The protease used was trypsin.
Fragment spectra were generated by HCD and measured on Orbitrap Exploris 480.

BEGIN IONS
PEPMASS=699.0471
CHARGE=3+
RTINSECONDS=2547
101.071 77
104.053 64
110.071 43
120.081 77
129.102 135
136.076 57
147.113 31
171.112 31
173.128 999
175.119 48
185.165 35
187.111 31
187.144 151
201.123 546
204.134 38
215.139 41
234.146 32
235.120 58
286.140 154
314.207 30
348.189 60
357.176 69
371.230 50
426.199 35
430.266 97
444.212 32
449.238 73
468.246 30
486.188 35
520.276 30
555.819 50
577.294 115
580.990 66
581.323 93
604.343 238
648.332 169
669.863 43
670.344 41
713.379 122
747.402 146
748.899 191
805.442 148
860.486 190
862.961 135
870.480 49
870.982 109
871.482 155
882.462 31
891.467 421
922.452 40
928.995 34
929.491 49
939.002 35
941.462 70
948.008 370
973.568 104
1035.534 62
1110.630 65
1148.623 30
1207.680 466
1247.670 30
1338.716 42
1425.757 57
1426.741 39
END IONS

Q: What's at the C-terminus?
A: Residue: lysine (K).

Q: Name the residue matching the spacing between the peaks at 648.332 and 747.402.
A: Subtraction gives 99.070, which matches the residue mass of valine (V) (99.068).

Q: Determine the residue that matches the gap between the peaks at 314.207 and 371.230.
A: With a residue mass of 57.021, glycine (G) matches the gap of 57.023.

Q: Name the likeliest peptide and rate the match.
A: TVIGDLASMPHLLVAGATGSGK
Match probability: 99%
Not ruled out: nothing close

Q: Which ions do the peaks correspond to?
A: imm(M) (104.053), imm(H) (110.071), y1-H2O (129.102), y1 (147.113), int(IG) (171.112), a2 (173.128), y2-NH3 (187.111), b2 (201.123), y2 (204.134), int(PH) (235.120), int(IGD) (286.140), b3 (314.207), y4 (348.189), int(GDLA) (357.176), b4 (371.230), y5 (449.238), b5-H2O (468.246), y6 (520.276), y12^2 (555.819), y7 (577.294), b6-H2O (581.323), y13^2 (604.343), y8 (648.332), y14^2 (669.863), y15^2 (713.379), y9 (747.402), y16^2 (748.899), y17^2 (805.442), y10 (860.486), y18^2 (862.961), y19-H2O^2 (882.462), y19^2 (891.467), y20-H2O^2 (939.002), y20^2 (948.008), y11 (973.568), y12 (1110.630), y13 (1207.680), y14 (1338.716), y15 (1425.757)

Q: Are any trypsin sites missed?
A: None present.